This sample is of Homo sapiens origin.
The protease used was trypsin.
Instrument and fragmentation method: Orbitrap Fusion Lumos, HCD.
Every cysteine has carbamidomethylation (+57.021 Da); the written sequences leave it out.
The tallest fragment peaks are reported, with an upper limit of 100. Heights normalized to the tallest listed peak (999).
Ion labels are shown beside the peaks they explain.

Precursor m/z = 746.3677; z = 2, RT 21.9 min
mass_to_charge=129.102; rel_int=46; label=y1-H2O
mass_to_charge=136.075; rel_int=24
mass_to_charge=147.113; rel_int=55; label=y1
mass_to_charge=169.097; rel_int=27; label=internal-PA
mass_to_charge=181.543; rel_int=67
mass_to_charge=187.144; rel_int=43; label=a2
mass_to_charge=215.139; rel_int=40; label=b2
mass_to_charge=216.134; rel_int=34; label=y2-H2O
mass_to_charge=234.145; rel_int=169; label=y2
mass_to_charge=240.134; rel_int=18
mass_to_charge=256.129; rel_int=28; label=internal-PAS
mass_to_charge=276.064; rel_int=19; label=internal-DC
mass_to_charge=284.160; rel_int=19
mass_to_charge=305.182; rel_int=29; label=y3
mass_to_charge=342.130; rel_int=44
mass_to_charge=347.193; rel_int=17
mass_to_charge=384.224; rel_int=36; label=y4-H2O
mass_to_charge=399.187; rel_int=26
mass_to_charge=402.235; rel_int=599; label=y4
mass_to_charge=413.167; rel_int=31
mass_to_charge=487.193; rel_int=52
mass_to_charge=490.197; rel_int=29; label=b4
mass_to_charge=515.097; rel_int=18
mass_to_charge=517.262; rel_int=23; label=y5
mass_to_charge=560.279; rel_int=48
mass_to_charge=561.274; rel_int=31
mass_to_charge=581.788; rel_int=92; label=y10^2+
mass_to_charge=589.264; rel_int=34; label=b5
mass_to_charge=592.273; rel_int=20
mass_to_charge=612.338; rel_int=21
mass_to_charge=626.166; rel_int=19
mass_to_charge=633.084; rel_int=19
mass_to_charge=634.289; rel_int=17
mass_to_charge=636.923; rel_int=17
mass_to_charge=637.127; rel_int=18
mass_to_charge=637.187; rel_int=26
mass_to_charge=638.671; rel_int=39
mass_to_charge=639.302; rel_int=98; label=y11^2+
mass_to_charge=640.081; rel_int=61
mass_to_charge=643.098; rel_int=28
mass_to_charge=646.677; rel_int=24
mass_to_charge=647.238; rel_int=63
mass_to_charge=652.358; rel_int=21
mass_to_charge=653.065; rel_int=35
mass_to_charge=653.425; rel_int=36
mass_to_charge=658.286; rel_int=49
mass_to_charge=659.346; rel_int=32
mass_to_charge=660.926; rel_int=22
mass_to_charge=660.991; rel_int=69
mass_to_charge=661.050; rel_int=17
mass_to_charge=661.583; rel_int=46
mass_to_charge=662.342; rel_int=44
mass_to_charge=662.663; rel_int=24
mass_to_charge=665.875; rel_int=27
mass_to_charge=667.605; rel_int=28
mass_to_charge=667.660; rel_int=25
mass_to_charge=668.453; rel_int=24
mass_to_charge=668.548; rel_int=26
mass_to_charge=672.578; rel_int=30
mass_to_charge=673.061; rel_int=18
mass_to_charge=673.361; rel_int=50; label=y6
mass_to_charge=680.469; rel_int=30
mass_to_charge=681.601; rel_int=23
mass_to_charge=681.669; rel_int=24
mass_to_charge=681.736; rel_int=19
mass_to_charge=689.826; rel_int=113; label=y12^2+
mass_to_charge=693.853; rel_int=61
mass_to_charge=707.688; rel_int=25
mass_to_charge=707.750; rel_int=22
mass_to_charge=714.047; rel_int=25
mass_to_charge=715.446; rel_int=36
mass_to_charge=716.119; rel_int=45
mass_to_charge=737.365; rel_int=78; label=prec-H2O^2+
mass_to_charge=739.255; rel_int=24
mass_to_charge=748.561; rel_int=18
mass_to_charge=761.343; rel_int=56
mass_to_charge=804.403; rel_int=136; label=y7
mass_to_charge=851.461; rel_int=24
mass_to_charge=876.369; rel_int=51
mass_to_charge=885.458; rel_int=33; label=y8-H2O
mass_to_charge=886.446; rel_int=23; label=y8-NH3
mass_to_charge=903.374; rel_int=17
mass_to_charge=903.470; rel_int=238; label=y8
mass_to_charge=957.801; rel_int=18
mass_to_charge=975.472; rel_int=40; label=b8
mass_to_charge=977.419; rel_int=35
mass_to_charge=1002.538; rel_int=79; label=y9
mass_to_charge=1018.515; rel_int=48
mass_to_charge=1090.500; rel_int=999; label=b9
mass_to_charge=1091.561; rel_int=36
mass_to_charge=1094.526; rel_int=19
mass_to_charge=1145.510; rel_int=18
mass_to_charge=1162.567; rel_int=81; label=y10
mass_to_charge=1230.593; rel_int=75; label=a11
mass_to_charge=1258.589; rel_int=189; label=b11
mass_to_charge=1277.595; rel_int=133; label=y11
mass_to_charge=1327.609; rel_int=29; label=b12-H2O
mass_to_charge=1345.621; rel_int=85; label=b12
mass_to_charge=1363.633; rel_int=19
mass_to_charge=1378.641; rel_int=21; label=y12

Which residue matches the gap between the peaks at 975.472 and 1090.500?
The distance between the peaks is 115.028, which fits the residue mass of aspartate (D), 115.027.

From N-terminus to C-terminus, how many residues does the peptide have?
It has 13 residues.

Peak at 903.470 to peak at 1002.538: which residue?
They sit 99.068 apart, and that matches valine (V) (residue mass 99.068).

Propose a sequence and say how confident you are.
#1 LTDCVVMRDPASK, 99%

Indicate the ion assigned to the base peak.
m/z 1090.500, ion b9, the first 9 residues (LTDCVVMRD), charge 1+.

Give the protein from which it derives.
Heterogeneous nuclear ribonucleoproteins A2/B1 (HNRNPA2B1, P22626), residues 47 to 59.

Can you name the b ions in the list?
b2, b4, b5, b8, b9, b11 and b12.